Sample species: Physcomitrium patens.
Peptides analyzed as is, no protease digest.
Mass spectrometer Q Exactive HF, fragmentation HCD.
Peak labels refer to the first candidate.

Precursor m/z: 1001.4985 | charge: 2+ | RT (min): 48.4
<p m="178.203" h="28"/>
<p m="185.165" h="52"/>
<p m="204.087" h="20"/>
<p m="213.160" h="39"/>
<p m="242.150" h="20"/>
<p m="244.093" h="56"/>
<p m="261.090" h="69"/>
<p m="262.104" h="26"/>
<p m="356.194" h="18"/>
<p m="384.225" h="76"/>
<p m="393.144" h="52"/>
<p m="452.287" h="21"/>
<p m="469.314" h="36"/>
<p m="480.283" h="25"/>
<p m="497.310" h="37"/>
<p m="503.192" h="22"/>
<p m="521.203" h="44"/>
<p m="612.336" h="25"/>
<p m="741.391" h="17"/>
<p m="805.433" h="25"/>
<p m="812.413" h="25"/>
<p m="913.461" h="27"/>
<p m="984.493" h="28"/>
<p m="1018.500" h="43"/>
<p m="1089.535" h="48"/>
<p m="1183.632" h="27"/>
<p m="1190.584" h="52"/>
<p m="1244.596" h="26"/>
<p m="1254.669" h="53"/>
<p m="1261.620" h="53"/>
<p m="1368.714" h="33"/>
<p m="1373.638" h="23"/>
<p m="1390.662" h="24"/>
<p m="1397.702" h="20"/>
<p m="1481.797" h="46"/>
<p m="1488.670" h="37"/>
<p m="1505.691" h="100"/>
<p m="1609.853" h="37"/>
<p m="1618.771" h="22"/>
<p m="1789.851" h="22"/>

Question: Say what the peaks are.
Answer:
- a2, 185.165
- b2, 213.160
- int LQ, 242.150
- y2-H2O, 244.093
- int ME, 261.090
- y2, 262.104
- int NLQ, 356.194
- b4, 384.225
- y3, 393.144
- a5, 469.314
- b5-NH3, 480.283
- b5, 497.310
- y4-H2O, 503.192
- y4, 521.203
- b6, 612.336
- b16^2+, 805.433
- b8, 812.413
- b9, 913.461
- b10, 984.493
- y9, 1018.500
- y10, 1089.535
- b12, 1183.632
- y11, 1190.584
- y12-NH3, 1244.596
- b13, 1254.669
- y12, 1261.620
- b14, 1368.714
- y13-NH3, 1373.638
- y13, 1390.662
- b15, 1481.797
- y14-NH3, 1488.670
- y14, 1505.691
- b16, 1609.853
- y15, 1618.771
- y17, 1789.851

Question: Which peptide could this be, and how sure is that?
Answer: LVGNIDEATAKAANLQMEN (high)